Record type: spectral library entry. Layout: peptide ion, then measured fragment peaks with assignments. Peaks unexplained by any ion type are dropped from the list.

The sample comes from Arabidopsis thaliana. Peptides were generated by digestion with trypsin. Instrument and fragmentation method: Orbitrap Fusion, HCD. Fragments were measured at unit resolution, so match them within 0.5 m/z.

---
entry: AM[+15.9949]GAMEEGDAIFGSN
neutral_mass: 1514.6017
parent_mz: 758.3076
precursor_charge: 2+
peaks:
  203.03: 507  # y(2)-NH3
  220.01: 1000  # y(2)
  276.10: 125  # b(3)
  277.20: 623  # y(3)
  406.18: 513  # y(4)-H2O
  424.15: 535  # y(4)
  425.19: 102  # y(4) 13C
  478.07: 116  # b(5)
  537.39: 141  # y(5)
  607.20: 121  # b(6)
  736.27: 220  # b(7)
  890.37: 270  # b(9)-H2O
  908.35: 356  # b(9)
  961.36: 435  # b(10)-H2O
  979.36: 641  # b(10)
  980.51: 468  # b(10) 13C
  1074.48: 147  # b(11)-H2O
  1092.54: 490  # b(11)
  1093.48: 128  # b(11) 13C
P(correct): 90%
Alternative assignments: AMGAM[+15.9949]EEGDAIFGSN (confidence 10%)

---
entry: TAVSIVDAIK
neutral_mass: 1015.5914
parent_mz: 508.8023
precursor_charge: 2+
peaks:
  272.18: 47  # b(3)
  331.22: 169  # y(3)
  341.05: 101  # b(4)-H2O
  446.27: 259  # y(4)
  472.39: 44  # b(5)
  545.36: 285  # y(5)
  546.47: 108  # y(5) 13C
  658.38: 398  # y(6)
  659.29: 201  # y(6) 13C
  745.50: 1000  # y(7)
  746.51: 609  # y(7) 13C
  844.45: 614  # y(8)
  845.27: 361  # y(8) 13C
  915.65: 117  # y(9)
P(correct): 99%

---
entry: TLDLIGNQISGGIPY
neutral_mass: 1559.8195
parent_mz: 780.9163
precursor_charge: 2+
peaks:
  215.10: 27  # b(2)
  279.15: 1000  # y(2)
  330.19: 54  # b(3)
  415.34: 27  # a(4)
  425.18: 20  # b(4)-H2O
  443.24: 56  # b(4)
  528.34: 28  # a(5)
  538.33: 30  # b(5)-H2O
  556.33: 24  # b(5)
  699.43: 35  # a(7)
  709.31: 29  # b(7)-H2O
  710.29: 39  # b(7)-NH3
  727.33: 43  # b(7)
  728.45: 20  # b(7) 13C
  837.37: 21  # b(8)-H2O
  838.39: 45  # b(8)-NH3
  839.48: 31  # b(8)-NH3 13C
  855.41: 50  # b(8)
  950.50: 24  # b(9)-H2O
  968.48: 24  # b(9)
  1037.61: 19  # b(10)-H2O
P(correct): 99%

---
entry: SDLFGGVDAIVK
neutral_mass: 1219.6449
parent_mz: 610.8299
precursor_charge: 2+
peaks:
  203.08: 274  # b(2)
  246.14: 137  # y(2)
  288.17: 71  # a(3)
  316.18: 378  # b(3)
  359.26: 83  # y(3)
  430.30: 113  # y(4)
  492.22: 33  # a(5)
  545.35: 84  # y(5)
  601.75: 87  # prec-H2O^2
  644.43: 46  # y(6)
  701.46: 303  # y(7)
  702.39: 104  # y(7) 13C
  758.42: 1000  # y(8)
  759.57: 587  # y(8) 13C
  905.50: 740  # y(9)
  906.47: 340  # y(9) 13C
  1018.52: 69  # y(10)
P(correct): 99%

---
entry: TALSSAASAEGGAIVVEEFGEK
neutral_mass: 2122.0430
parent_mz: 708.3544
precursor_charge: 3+
peaks:
  286.18: 126  # b(3)
  333.29: 162  # y(3)
  480.28: 215  # y(4)
  481.35: 87  # y(4) 13C
  502.55: 148  # b(12)^2
  531.26: 65  # b(6)
  584.31: 74  # b(7)-H2O
  602.32: 92  # b(7)
  609.27: 235  # y(5)
  610.14: 84  # y(5) 13C
  671.34: 60  # b(8)-H2O
  689.42: 133  # b(8)
  720.34: 65  # y(6)-H2O
  738.34: 502  # y(6)
  739.45: 259  # y(6) 13C
  837.42: 924  # y(7)
  838.38: 378  # y(7) 13C
  889.49: 68  # b(10)
  936.48: 1000  # y(8)
  937.49: 486  # y(8) 13C
  1003.44: 120  # b(12)
  1004.45: 62  # b(12) 13C
  1049.52: 307  # y(9)
  1050.48: 131  # y(9) 13C
  1056.51: 113  # b(13)-H2O
  1074.52: 230  # b(13)
  1075.48: 109  # b(13) 13C
  1120.45: 78  # y(10)
  1177.66: 58  # y(11)
  1234.68: 160  # y(12)
  1235.61: 69  # y(12) 13C
P(correct): 99%

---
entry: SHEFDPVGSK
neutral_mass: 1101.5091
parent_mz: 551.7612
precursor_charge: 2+
peaks:
  208.08: 237  # b(2)-NH3
  216.17: 64  # y(2)-H2O
  225.05: 1000  # b(2)
  234.16: 95  # y(2)
  273.16: 67  # y(3)-H2O
  291.15: 370  # y(3)
  336.06: 75  # b(3)-H2O
  354.25: 320  # b(3)
  469.22: 91  # y(5)-H2O
  487.22: 674  # y(5)
  501.30: 52  # b(4)
  508.13: 221  # y(9)^2
  585.28: 40  # y(6)-NH3
  598.28: 77  # b(5)-H2O
  602.38: 124  # y(6)
  616.21: 404  # b(5)
  749.40: 377  # y(7)
  750.43: 147  # y(7) 13C
  860.47: 183  # y(8)-H2O
  878.45: 845  # y(8)
  879.58: 412  # y(8) 13C
P(correct): 99%